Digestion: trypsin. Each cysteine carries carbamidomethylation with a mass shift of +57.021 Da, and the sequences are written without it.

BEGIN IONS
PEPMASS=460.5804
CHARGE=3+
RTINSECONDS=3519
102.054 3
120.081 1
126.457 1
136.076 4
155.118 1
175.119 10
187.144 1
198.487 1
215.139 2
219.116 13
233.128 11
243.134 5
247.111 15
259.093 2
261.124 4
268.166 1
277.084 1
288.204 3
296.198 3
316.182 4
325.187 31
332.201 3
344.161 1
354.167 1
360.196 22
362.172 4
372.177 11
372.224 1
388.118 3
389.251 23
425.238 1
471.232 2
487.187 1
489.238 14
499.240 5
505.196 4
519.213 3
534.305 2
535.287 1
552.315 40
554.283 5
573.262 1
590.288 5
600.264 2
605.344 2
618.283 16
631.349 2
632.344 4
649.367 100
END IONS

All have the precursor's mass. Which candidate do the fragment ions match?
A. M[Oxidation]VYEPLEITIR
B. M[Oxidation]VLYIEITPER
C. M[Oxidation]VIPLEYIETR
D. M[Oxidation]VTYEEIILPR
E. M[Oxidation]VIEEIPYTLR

It's E: M[Oxidation]VIEEIPYTLR. Looking at matched b and y ions, we get 4 for A, 3 for B, 3 for C, 2 for D and 10 for E.

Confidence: 99%
Interpreted peaks:
mz,ion
102.05,immonium E
136.08,immonium Y
175.12,y1
187.14,internal TL-CO
215.14,internal TL
219.12,a2
233.13,internal PY-CO
243.13,internal IE
247.11,b2
259.09,internal EE
261.12,internal PY
288.20,y2
296.20,b3-CH4SO
316.18,y5-H2O 2+
325.19,y5 2+
332.20,a3
344.16,internal PYT-H2O
354.17,internal IEE-H2O
360.20,b3
362.17,internal PYT
372.18,internal IEE
372.22,y3-NH3
389.25,y3
425.24,b4-CH4SO
471.23,b4-H2O
489.24,b4
534.31,y4-H2O
535.29,y4-NH3
552.32,y4
554.28,b5-CH4SO
590.29,a5
618.28,b5
632.34,y5-NH3
649.37,y5